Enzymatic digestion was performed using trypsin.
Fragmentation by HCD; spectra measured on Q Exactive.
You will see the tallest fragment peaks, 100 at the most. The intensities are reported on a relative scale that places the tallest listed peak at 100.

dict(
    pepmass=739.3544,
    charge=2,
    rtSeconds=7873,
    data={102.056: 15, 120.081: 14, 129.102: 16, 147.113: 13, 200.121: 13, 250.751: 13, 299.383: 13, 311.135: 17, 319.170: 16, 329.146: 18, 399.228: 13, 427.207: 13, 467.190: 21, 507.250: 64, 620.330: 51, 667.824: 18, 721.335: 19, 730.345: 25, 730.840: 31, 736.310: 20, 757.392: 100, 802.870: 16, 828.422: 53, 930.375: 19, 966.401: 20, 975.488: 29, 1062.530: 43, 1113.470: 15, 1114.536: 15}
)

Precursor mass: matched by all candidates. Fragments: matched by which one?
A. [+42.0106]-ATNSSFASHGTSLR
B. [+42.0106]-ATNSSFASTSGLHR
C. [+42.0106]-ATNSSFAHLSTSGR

Answer: C
Matched b and y ions: 5 for A, 5 for B and 8 for C.

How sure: confident
Ions assigned: 120.081 is imm F | 311.135 is b3-H2O | 319.170 is y3 | 329.146 is b3 | 507.250 is y5 | 620.330 is y6 | 730.345 is p-H2O^2+ | 730.840 is p-NH3^2+ | 757.392 is y7 | 828.422 is y8 | 975.488 is y9 | 1062.530 is y10